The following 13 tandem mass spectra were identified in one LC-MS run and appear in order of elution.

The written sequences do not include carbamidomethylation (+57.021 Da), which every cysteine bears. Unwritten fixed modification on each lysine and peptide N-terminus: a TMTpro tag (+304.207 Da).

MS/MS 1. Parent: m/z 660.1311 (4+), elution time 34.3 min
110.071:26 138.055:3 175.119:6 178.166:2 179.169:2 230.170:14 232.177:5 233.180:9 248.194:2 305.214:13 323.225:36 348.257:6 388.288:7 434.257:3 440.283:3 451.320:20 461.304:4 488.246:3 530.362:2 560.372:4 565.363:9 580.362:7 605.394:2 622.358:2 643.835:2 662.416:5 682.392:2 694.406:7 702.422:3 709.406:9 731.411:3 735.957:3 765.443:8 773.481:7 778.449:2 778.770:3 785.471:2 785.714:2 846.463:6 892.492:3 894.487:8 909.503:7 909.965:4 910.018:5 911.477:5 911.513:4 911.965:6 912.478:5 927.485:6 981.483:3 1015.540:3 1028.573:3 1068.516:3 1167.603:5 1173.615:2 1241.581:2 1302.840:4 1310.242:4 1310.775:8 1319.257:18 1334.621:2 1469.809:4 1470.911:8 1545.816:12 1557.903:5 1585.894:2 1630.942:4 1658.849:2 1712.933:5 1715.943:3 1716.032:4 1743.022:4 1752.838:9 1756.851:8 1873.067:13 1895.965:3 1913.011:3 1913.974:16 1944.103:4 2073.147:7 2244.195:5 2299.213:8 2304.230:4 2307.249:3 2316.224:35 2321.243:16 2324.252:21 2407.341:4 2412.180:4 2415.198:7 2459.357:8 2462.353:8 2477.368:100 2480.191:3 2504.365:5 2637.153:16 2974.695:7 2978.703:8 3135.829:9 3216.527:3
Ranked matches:
1) GKKEDCIEAENK [0.90]
Share of listed intensity explained: 17%
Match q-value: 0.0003
Protein: RING-type E3 ubiquitin transferase (Dzip3, D4A1V8)
Protein's organism: Rattus norvegicus
Ions assigned: y1 (451.32) | precursor++ (1319.26) | cleaved tag (305.21) | b8 (1873.07) | y2 (565.36) | y4 (765.44) | y5 (894.49) | b5 (1470.91) | b10 (2073.15) | y3 (694.41) | y7 (1167.60) | b6 (1630.94) | b9 (1944.10) | b10-NH3++ (1028.57) | b5++ (735.96)

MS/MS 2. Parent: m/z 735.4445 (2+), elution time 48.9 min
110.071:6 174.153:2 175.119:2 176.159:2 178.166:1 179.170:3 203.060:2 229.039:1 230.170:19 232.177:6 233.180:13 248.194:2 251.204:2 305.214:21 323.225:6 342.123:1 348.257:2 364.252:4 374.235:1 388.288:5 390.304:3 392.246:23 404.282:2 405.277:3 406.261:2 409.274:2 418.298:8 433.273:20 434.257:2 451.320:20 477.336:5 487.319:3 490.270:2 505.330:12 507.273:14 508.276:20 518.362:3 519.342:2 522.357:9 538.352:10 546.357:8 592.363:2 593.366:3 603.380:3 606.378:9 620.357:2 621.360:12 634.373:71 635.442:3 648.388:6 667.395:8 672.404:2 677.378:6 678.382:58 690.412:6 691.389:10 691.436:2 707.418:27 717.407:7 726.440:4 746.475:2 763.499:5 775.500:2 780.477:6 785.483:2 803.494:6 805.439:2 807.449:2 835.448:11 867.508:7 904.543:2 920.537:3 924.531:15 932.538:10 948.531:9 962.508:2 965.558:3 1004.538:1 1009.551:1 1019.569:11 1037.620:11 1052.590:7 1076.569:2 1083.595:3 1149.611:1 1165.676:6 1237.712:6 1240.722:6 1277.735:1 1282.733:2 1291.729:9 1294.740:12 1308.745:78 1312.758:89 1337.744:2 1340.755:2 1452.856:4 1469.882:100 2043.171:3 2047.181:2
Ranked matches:
1) QIGSLESK [0.99]
Share of listed intensity explained: 29%
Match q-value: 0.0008
Protein: Small conductance calcium-activated potassium channel protein 3 (Kcnn3, P70605)
Protein's organism: Rattus norvegicus
Ions assigned: precursor (1469.88) | cleaved tag (305.21) | y1 (451.32) | b1 (433.27) | y6 (924.53) | b7 (1019.57) | y7 (1037.62) | b6 (932.54) | y2 (538.35) | b2 (546.36) | y3 (667.40) | y5 (867.51) | y4 (780.48) | b4 (690.41) | b5 (803.49) | precursor-H2O++ (726.44) | a1 (405.28) | b3 (603.38) | a2 (518.36) | a5 (775.50) | a6 (904.54) | y5++ (434.26) | b4-H2O (672.40) | b5-H2O (785.48)

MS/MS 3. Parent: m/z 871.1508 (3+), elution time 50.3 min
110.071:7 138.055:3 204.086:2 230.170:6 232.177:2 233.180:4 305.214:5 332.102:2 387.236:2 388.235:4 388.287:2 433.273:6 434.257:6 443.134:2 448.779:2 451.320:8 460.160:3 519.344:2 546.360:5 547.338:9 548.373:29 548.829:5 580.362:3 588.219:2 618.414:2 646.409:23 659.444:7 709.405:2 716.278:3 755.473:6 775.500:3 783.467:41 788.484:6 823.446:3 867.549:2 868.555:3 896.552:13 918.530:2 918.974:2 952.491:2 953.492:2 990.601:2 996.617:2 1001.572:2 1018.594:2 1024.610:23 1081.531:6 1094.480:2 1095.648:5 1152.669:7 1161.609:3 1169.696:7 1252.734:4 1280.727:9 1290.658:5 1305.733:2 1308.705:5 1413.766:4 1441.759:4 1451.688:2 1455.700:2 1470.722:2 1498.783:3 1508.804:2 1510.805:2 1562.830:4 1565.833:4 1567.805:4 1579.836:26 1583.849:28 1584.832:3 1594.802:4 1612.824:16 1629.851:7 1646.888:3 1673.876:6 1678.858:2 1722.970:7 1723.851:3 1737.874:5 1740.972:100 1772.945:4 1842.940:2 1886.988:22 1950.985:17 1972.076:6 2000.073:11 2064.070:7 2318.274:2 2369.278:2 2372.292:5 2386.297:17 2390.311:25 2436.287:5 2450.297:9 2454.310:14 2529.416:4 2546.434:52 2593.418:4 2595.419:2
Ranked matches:
1) SSVGINRPTM[Oxidation]SASEVNIPK [0.90]
Share of listed intensity explained: 16%
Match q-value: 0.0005
Ions assigned: y2 (548.37) | b16-CH4SO (1886.99) | b16 (1950.99) | b17-CH4SO (2000.07) | y1 (451.32) | b17 (2064.07) | b14-CH4SO (1673.88) | cleaved tag (305.21) | b14 (1737.87) | b15-CH4SO (1772.95) | y4 (775.50) | b15++ (918.97) | a7 (990.60) | b7-NH3 (1001.57) | b7 (1018.59)
Further peaks fit a co-eluting peptide: QLLEENEEK, 2+, precursor 870.49. Ions: b2 (546.36) | y2 (580.36) | b3 (659.44) | y3 (709.41) | b4 (788.48) | y4 (823.45) | y5 (952.49) | y6 (1081.53)

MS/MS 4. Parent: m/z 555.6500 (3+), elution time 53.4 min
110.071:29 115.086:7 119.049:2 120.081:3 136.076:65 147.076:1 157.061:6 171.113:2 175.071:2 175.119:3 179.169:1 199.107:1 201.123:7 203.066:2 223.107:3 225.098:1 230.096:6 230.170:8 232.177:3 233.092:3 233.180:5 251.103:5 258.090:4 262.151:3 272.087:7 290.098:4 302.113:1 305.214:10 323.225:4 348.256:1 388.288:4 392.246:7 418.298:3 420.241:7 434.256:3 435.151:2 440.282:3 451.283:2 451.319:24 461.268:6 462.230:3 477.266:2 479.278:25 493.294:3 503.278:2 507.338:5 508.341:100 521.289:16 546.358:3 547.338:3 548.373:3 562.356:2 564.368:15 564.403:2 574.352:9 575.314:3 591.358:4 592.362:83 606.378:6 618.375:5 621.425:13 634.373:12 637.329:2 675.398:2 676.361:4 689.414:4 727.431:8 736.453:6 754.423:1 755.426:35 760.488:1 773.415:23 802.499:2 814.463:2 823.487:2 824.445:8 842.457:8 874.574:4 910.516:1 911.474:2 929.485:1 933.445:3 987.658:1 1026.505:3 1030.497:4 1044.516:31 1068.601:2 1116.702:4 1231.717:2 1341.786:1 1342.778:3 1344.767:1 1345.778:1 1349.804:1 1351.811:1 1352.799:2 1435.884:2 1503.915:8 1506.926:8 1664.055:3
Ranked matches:
1) SSLYSSDIGK [0.99]
Share of listed intensity explained: 65%
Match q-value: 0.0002
Ions assigned: y2 (508.34) | b3 (592.36) | imm Y (136.08) | b4 (755.43) | b7 (1044.52) | b2 (479.28) | y1 (451.32) | a3 (564.37) | y3 (621.43) | cleaved tag (305.21) | b3-H2O (574.35) | b5 (842.46) | a4 (727.43) | b5-H2O (824.45) | SSD-H2O internal (272.09) | SL internal (201.12) | b1 (392.25) | y4 (736.45) | b2-H2O (461.27) | SS-H2O internal (157.06) | YS internal (251.10) | SSD internal (290.10) | b7-H2O (1026.51) | YS-CO internal (223.11) | YS-H2O internal (233.09) | a5 (814.46) | y5 (823.49) | SS internal (175.07) | a2 (451.28) | SD internal (203.07) | b6-H2O (911.47) | IG internal (171.11) | y6 (910.52) | SS-CO internal (147.08) | b6 (929.49)

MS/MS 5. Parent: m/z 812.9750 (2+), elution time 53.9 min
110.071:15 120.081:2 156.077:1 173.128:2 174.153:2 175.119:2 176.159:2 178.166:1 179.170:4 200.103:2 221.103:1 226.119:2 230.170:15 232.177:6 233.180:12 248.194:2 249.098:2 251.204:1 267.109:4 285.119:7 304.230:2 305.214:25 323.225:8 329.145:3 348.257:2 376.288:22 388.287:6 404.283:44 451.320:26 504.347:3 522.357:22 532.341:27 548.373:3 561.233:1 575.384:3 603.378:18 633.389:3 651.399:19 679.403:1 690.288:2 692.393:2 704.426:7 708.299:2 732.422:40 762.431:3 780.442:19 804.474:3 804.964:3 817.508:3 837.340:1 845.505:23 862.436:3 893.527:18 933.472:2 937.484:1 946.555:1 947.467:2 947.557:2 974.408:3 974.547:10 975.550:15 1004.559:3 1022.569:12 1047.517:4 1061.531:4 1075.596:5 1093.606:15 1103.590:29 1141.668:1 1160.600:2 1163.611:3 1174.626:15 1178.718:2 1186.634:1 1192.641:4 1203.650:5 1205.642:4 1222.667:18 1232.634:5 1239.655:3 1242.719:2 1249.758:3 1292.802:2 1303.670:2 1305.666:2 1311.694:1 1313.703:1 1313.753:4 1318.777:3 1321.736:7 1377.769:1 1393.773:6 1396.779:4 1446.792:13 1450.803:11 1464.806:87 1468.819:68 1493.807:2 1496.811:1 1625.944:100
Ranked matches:
1) VQAELEEAK [0.99]
Share of listed intensity explained: 45%
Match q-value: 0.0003
Protein: Lamin B2 (Lmnb2, D3ZLC1)
Protein's organism: Rattus norvegicus
Ions assigned: b1 (404.28) | b4 (732.42) | b7 (1103.59) | b2 (532.34) | y1 (451.32) | cleaved tag (305.21) | b5 (845.51) | a1 (376.29) | y2 (522.36) | y3 (651.40) | y4 (780.44) | y5 (893.53) | b3 (603.38) | b8 (1174.63) | y7 (1093.61) | y6 (1022.57) | b6 (974.55) | a4 (704.43) | y8-H2O (1203.65) | y7-H2O (1075.60) | a5 (817.51) | y6-H2O (1004.56) | y4-H2O (762.43) | QAE internal (329.15) | a2 (504.35) | y3-H2O (633.39) | a3 (575.38) | QA internal (200.10) | a6 (946.56)

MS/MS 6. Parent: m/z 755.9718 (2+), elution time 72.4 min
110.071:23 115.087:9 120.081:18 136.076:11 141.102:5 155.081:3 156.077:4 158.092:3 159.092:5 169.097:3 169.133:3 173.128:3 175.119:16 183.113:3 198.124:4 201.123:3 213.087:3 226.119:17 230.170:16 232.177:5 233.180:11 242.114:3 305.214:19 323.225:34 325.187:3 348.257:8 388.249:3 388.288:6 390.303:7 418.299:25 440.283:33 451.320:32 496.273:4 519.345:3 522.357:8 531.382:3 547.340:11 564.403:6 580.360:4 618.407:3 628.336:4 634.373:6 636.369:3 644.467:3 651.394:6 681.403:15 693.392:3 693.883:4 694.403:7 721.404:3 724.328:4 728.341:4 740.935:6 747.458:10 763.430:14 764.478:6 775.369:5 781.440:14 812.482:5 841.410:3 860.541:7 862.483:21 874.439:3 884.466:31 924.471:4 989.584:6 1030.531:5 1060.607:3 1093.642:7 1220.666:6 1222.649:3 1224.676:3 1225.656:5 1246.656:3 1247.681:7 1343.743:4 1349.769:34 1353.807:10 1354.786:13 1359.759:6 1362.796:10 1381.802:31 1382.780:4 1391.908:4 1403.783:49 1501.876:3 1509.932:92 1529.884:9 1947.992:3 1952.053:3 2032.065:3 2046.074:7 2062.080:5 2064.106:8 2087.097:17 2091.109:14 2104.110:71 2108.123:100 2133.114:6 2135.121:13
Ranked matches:
1) ISEIIEAK [0.90]
Share of listed intensity explained: 12%
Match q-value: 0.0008
Ions assigned: y1 (451.32) | b1 (418.30) | cleaved tag (305.21) | b4 (747.46) | y2 (522.36) | b5 (860.54) | a1 (390.30) | y7 (1093.64) | b3 (634.37) | b6 (989.58) | y4 (764.48) | y3 (651.39)

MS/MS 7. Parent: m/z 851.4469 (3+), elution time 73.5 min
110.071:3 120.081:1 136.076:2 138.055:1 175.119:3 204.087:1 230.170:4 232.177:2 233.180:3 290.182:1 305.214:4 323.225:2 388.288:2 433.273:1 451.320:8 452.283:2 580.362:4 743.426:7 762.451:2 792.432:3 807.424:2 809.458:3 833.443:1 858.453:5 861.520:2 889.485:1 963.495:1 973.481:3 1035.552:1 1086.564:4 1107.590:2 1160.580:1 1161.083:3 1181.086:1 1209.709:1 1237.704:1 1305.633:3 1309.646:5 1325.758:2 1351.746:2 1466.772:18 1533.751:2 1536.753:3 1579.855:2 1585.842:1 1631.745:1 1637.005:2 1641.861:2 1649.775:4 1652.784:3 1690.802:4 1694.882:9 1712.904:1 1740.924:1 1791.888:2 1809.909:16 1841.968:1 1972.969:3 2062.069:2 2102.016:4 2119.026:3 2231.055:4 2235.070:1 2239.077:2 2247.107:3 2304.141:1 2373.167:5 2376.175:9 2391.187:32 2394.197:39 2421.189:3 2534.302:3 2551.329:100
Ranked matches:
1) FSNRPFALNDLDDYEK [0.99]
Share of listed intensity explained: 27%
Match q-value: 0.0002
Protein: Tubulin tyrosine ligase like 12 (Ttll12, D4A1Q9)
Protein's organism: Rattus norvegicus
Ions assigned: b10 (1466.77) | b13 (1809.91) | b12 (1694.88) | y1 (451.32) | y3 (743.43) | y4 (858.45) | b15 (2102.02) | y6 (1086.56) | cleaved tag (305.21) | y2 (580.36) | y5 (973.48) | b4-NH3 (792.43) | b14 (1972.97) | b4 (809.46) | b7-NH3 (1107.59) | b9 (1351.75) | b11 (1579.86) | b1 (452.28) | b13-H2O (1791.89) | imm Y (136.08) | b5-NH3 (889.49) | b8 (1237.70) | a8 (1209.71) | imm F (120.08)

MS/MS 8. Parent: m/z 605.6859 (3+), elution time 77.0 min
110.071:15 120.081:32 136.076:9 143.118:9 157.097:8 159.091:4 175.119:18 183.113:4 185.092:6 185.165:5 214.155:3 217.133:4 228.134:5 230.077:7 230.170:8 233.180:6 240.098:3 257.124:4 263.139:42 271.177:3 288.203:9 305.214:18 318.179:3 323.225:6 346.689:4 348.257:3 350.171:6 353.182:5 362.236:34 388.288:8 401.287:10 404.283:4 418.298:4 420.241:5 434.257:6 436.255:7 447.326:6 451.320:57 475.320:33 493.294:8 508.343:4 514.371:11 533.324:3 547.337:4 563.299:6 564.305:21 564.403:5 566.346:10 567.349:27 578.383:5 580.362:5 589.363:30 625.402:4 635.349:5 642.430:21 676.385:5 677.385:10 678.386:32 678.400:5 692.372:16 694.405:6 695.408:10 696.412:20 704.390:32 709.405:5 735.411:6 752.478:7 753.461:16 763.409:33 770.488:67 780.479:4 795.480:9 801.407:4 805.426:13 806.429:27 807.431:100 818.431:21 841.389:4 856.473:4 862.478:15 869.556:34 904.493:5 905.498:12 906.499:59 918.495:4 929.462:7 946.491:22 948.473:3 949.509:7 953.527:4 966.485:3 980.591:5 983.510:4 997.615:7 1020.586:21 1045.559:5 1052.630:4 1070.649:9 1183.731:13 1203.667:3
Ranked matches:
1) GLNDNQVQQLLLR [0.99]
Share of listed intensity explained: 33%
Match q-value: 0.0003
Ions assigned: y6 (770.49) | b1 (362.24) | y7 (869.56) | b2 (475.32) | b4 (704.39) | b3 (589.36) | b6 (946.49) | y5 (642.43) | b5 (818.43) | y1 (175.12) | cleaved tag (305.21) | y6-NH3 (753.46) | y4 (514.37) | y3 (401.29) | y2 (288.20) | b6-NH3 (929.46) | y8 (997.62) | a2 (447.33) | b7 (1045.56) | y8-NH3 (980.59) | y5-NH3 (625.40) | b5-NH3 (801.41) | a6 (918.50) | y2-NH3 (271.18)

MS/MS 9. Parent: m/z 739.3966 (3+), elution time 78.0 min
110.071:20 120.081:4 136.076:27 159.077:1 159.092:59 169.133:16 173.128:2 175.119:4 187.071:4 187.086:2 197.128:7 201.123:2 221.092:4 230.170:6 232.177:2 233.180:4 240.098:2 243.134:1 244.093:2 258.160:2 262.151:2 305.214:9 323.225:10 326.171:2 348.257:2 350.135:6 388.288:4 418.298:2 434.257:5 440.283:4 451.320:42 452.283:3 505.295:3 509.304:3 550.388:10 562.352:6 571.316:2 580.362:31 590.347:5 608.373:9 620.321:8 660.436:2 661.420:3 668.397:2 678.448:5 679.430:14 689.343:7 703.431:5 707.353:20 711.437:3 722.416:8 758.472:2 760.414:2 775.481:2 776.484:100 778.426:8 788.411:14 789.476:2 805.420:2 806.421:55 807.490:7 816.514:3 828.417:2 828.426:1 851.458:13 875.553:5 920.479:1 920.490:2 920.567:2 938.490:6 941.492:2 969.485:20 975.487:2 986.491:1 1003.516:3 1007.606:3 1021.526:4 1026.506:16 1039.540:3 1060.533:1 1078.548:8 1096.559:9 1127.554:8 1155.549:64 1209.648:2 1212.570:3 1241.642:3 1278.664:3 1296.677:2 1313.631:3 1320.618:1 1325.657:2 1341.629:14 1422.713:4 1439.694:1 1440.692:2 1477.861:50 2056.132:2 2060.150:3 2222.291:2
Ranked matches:
1) EADSVYGEWVPVEK [0.99]
Share of listed intensity explained: 67%
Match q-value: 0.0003
Protein: Protein SON (Son, F1MAQ7)
Protein's organism: Rattus norvegicus
Ions assigned: y4 (776.48) | b8 (1155.55) | imm W (159.09) | b5 (806.42) | y1 (451.32) | y2 (580.36) | imm Y (136.08) | b6 (969.49) | b4 (707.35) | b7 (1026.51) | VP-CO internal (169.13) | b9 (1341.63) | b5-H2O (788.41) | y3 (679.43) | cleaved tag (305.21) | b3 (620.32) | a5 (778.43) | a8 (1127.55) | b4-H2O (689.34) | VP internal (197.13) | YGE internal (350.14) | y2-H2O (562.35) | y5 (875.55) | b1 (434.26) | YG internal (221.09) | AD internal (187.07) | a9 (1313.63) | b2 (505.30) | y3-H2O (661.42) | a6 (941.49) | PVE internal (326.17) | y4-H2O (758.47) | b10 (1440.69) | AD-CO internal (159.08)

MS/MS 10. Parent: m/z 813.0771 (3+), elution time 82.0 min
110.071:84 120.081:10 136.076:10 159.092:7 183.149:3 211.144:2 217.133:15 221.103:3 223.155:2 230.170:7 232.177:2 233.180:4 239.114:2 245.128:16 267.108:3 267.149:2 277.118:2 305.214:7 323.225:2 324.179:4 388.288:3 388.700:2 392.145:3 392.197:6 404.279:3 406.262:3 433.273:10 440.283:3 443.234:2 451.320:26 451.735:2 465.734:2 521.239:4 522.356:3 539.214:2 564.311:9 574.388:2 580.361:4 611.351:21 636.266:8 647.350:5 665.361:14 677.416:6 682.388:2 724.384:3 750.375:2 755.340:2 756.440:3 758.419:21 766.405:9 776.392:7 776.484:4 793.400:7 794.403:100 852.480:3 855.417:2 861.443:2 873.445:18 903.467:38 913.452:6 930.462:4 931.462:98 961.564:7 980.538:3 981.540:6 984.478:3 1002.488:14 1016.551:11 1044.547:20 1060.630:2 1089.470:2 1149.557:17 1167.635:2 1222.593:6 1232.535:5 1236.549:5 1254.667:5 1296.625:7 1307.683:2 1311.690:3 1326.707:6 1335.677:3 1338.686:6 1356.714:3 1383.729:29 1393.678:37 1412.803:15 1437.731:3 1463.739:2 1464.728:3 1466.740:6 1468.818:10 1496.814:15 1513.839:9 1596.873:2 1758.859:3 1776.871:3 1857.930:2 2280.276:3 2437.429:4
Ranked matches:
1) QMTEHIPFFEDFCK [0.99]
Share of listed intensity explained: 69%
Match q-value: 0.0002
Protein: Serine incorporator 5 (Serinc5, Q63175)
Protein's organism: Rattus norvegicus
Ions assigned: b4 (794.40) | b5 (931.46) | imm H (110.07) | a5 (903.47) | y8 (1393.68) | y1 (451.32) | y3 (758.42) | y2 (611.35) | b6 (1044.55) | y4 (873.45) | y6 (1149.56) | PF internal (245.13) | PF-CO internal (217.13) | y5 (1002.49) | b3 (665.36) | a6 (1016.55) | b1 (433.27) | imm F (120.08) | b2 (564.31) | a4 (766.41) | PFFED internal (636.27) | b4-H2O (776.39) | cleaved tag (305.21) | y7 (1296.63) | b5-H2O (913.45) | PFF internal (392.20) | b3-H2O (647.35) | PFFE internal (521.24) | FED internal (392.15) | y5-H2O (984.48) | IP-CO internal (183.15) | EH internal (267.11) | IP internal (211.14) | FE internal (277.12) | EH-CO internal (239.11) | FFED internal (539.21)

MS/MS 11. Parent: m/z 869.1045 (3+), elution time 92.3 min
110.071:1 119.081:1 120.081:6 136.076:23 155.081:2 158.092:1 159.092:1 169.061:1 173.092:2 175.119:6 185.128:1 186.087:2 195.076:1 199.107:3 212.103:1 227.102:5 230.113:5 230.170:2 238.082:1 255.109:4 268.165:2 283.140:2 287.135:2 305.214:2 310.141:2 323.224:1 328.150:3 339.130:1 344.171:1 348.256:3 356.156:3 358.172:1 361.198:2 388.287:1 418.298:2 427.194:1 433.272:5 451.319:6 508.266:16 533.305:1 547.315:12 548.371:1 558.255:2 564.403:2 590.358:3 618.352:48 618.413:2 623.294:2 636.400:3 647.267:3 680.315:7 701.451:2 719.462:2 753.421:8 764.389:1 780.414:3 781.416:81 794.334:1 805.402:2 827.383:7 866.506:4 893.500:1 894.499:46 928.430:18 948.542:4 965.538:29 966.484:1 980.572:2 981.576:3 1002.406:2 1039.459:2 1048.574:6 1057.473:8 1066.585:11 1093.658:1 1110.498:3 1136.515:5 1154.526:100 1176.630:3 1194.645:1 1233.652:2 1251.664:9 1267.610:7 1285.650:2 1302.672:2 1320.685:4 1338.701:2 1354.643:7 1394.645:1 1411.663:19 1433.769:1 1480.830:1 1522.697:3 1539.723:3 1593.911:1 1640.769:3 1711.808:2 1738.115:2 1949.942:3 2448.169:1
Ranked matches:
1) QNAYIATQGSLPETFGDFWR [0.99]
Share of listed intensity explained: 87%
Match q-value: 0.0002
Protein: protein-tyrosine-phosphatase (Ptprd, A0ABK0LD14)
Protein's organism: Rattus norvegicus
Ions assigned: y9 (1154.53) | b4 (781.42) | b3 (618.35) | b5 (894.50) | b6 (965.54) | imm Y (136.08) | y12 (1411.66) | y7 (928.43) | y3 (508.27) | b2 (547.32) | b7 (1066.59) | b9 (1251.66) | a4 (753.42) | y8 (1057.47) | y11 (1354.64) | y10 (1267.61) | y6 (827.38) | y5 (680.32) | b7-H2O (1048.57) | imm F (120.08) | y1 (175.12) | TQ internal (230.11) | y9-H2O (1136.52) | PE internal (227.10) | b1 (433.27) | a5 (866.51) | b10-H2O (1320.69) | PE-CO internal (199.11) | PET internal (328.15) | y13 (1539.72) | y13-NH3 (1522.70) | b8-H2O (1176.63) | a3 (590.36) | y14 (1640.77) | PETFGD internal (647.27) | b10 (1338.70) | NA internal (186.09) | AT internal (173.09) | y2 (361.20) | cleaved tag (305.21) | y15 (1711.81) | TQG internal (287.14) | y8-H2O (1039.46) | PET-H2O internal (310.14) | y4 (623.29) | b9-H2O (1233.65) | AT-H2O internal (155.08) | imm W (159.09) | y2-NH3 (344.17) | b4-NH3 (764.39) | b8 (1194.65) | ATQG internal (358.17) | b11-H2O (1433.77) | TQ-H2O internal (212.10) | y1-NH3 (158.09) | IA internal (185.13) | y12-NH3 (1394.65)

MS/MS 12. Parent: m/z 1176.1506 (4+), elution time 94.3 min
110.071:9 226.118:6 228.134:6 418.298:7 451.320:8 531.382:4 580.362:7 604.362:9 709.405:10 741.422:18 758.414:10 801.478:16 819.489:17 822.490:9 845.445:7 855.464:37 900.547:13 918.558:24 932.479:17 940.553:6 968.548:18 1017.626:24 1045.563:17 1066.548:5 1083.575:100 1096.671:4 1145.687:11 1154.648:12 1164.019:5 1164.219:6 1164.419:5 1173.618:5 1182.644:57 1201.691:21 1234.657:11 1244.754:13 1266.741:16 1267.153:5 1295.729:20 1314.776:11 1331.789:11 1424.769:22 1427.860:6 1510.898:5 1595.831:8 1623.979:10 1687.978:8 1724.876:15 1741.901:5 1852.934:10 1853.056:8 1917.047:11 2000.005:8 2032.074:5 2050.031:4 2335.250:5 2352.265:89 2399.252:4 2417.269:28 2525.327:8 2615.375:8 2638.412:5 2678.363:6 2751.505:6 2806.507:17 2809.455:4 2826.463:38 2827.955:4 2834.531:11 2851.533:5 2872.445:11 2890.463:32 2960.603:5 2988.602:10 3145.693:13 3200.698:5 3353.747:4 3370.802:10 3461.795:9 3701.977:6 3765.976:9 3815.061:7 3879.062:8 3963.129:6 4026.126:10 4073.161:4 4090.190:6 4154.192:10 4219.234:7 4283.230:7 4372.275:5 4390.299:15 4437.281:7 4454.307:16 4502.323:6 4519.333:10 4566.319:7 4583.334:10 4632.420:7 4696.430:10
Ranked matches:
1) LLSNSVVQVSPQPLEPVKQPAEDGDQAPFSLLEEK [0.90]
Share of listed intensity explained: 18%
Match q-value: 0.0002
Protein: Coronin (Coro2a, A0A0G2QC56)
Protein's organism: Rattus norvegicus
Ions assigned: b6 (918.56) | b7 (1017.63) | b5 (819.49) | y20 (2806.51) | b5-H2O (801.48) | b6-H2O (900.55) | y23 (3145.69) | b9 (1244.75) | b8 (1145.69) | b10 (1331.79) | y33-NH3 (4154.19) | y25 (3370.80) | y3 (709.41) | y4 (822.49) | y1 (451.32) | b1 (418.30) | y2 (580.36) | b2 (531.38) | y16 (2050.03)

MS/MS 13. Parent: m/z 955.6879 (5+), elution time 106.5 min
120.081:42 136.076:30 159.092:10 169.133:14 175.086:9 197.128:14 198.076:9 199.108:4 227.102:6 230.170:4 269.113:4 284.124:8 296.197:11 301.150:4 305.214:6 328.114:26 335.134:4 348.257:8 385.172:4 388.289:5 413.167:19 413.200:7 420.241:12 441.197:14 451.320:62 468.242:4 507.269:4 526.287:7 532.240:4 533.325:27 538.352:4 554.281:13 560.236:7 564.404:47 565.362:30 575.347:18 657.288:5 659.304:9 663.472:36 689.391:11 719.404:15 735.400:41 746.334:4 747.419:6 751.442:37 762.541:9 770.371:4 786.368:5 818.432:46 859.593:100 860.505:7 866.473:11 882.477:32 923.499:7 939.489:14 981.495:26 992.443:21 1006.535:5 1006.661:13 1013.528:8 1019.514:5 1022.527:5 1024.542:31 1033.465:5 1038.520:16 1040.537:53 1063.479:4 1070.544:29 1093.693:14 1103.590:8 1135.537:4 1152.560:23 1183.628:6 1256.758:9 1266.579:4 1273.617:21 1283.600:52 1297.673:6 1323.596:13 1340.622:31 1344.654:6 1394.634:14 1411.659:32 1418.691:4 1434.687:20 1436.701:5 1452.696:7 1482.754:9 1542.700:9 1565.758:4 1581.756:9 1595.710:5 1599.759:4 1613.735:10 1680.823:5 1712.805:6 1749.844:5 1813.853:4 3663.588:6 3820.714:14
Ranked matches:
1) DIWFGTPEGEFVSM[Oxidation]GVISDGNSYGVPDDLLYSFPVVIK [0.85]
Share of listed intensity explained: 41%
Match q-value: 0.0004
Protein: Malate dehydrogenase, cytoplasmic (Mdh1, O88989)
Protein's organism: Rattus norvegicus
Ions assigned: y5 (859.59) | y1 (451.32) | y2 (564.40) | imm F (120.08) | y3 (663.47) | b6 (1024.54) | imm Y (136.08) | b2 (533.33) | PDD internal (328.11) | PEGE internal (413.17) | b3 (719.40) | PDDL internal (441.20) | y7 (1093.69) | PDDLL internal (554.28) | y6 (1006.66) | b1 (420.24) | b4 (866.47) | PVV internal (296.20) | imm W (159.09) | y4 (762.54) | PEGEFV internal (659.30) | y8 (1256.76) | b7-H2O (1103.59) | PEG internal (284.12) | b5 (923.50) | PEGEF internal (560.24) | cleaved tag (305.21) | b10 (1436.70) | b6-H2O (1006.54) | GTPE internal (385.17) | b10-H2O (1418.69) | b11-H2O (1565.76)

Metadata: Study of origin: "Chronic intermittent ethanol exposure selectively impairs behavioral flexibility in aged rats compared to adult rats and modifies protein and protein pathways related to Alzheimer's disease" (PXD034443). The sample derives from Rattus norvegicus. Recorded for this sample: material: hippocampus; time: aged (70 weeks old at start); tmt mix: ethanol gavage and water gavage rats; fraction: 17. The digest was prepared with trypsin. Spectrometer: Q Exactive HF.